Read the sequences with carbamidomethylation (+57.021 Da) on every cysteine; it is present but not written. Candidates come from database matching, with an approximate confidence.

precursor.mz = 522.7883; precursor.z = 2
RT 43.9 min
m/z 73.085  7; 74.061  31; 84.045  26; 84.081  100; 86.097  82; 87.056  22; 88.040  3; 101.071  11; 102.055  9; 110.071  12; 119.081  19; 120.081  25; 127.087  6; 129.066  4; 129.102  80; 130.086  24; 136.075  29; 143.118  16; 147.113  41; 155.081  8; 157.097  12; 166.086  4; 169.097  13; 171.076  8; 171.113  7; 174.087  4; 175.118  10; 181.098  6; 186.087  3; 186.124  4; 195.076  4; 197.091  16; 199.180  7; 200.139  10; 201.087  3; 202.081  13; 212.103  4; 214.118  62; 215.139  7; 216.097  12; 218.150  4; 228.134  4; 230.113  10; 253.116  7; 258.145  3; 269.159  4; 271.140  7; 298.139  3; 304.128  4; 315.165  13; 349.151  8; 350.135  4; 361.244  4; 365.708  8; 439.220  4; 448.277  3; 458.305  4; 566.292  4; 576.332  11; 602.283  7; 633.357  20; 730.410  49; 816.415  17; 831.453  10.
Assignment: VNTPGGASTLK - 99%
PTMs: none | Source protein: Complement C3 (c3a.2, Q3MU74) | Organism: Danio rerio | Observed mass: 1043.562 Da | Residues whose order the peaks leave open: V1-N2, G6-A7, T9-L10
What each peak is: 147.113 [y1], 361.244 [y3], 448.277 [y4], 576.332 [y6], 633.357 [y7], 730.410 [y8], 365.708 [y8++], 831.453 [y9], 214.118 [b2], 315.165 [b3], 129.102 [y1-H2O], 130.086 [y1-NH3], 197.091 [b2-NH3], 298.139 [b3-NH3], 186.124 [a2], 186.087 [internal-GGA], 212.103 [internal-PGG], 216.097 [internal-GAS], 74.061 [T immonium], 84.081 [K-NH3 immonium], 86.097 [L/I immonium], 87.056 [N immonium]

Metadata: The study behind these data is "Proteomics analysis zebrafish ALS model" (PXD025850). The sample comes from Danio rerio. Experimental condition: material: whole larvae; time: 6 days post fertilization. Proteolysis was carried out with trypsin. For these measurements the instrument was Q Exactive.